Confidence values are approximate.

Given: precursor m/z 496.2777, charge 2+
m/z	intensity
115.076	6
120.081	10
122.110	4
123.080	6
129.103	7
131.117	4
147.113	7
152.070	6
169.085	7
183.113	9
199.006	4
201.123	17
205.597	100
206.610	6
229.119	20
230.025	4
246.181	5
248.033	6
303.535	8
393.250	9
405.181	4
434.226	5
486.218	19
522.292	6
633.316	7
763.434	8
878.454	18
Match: IDLQEFVK
How sure: confident, 99%
Also possible: none in contention
Modifications: none
Error: +2.3 ppm
Explained intensity: 40%
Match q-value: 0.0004
Order not fixed by the main ion series: L3-Q4
Interpreted peaks:
imm. F	120.081
y1-H2O	129.103
y1	147.113
a2	201.123
b2	229.119
y2	246.181
y3	393.250
internal DLQE	486.218
y4	522.292
y6	763.434
y7	878.454

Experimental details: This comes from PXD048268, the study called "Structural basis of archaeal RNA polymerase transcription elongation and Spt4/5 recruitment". The analysed material came from Pyrococcus furiosus. Sample conditions: strain: HisOnly; material: His-tag affinity eluate from cell lysate; genotype: plasmid expressing 6xHis-tag only; treatment: pulldown bait: His-tag only (control); time: 12 hours growth; medium: half-strength SME with yeast extract, peptone, pyruvate; setting: 95 °C, anaerobic. Peptides were produced with trypsin as the protease. MS/MS acquired on Q Exactive HF.